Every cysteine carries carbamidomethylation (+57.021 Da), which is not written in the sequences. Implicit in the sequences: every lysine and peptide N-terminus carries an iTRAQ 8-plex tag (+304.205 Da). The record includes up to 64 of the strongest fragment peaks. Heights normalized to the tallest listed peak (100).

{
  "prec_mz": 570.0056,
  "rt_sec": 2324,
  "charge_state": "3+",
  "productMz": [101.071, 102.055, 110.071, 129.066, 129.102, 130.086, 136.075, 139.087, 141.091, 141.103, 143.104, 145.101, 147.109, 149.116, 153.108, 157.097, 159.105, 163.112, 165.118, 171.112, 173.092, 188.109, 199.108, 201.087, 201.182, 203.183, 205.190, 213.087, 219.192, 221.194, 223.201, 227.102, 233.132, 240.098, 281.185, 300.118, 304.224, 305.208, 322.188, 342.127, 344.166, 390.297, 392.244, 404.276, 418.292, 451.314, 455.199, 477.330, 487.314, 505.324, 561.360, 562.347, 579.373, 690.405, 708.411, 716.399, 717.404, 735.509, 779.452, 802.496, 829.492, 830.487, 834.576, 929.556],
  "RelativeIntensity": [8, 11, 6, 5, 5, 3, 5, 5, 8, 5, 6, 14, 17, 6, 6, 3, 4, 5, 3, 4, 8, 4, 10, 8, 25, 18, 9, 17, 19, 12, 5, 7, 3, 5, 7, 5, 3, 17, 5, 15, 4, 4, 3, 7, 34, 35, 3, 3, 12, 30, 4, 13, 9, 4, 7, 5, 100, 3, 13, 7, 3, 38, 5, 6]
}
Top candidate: LSPDIVAEQK, probability 0.99
Modifications: only the fixed ones
Formula: C62[13C]14H130N18[15N]2O23
Calculated mass: 1707.0028 Da
Backbone bonds with an ion: 8 of 9
Measured neutral mass: 1706.995 Da
Stretches of unproven order: P3-D4
Peak assignments: y1 451.31, y2 579.37, y3 708.41, y4 779.45, b1 418.29, b2 505.32, b4 717.40, b5 830.49, b6 929.56, y2-H2O 561.36, y2-NH3 562.35, y3-H2O 690.41, b2-H2O 487.31, a1 390.30, a2 477.33, a5 802.50, internal VA 171.11, internal AE-CO 173.09, internal AE 201.09, internal PD 213.09, internal SPD 300.12, imm(Q) 101.07, imm(E) 102.06, intact tag 305.21

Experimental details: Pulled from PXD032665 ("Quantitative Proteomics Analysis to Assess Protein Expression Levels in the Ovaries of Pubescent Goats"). The specimen is from Capra hircus. Conditions of this sample: strain: Anhui white goat; material: ovary; itraq mix: prepubertal and pubertal ovaries. Peptides were produced with trypsin as the protease. Tandem mass spectra were obtained on Q Exactive HF.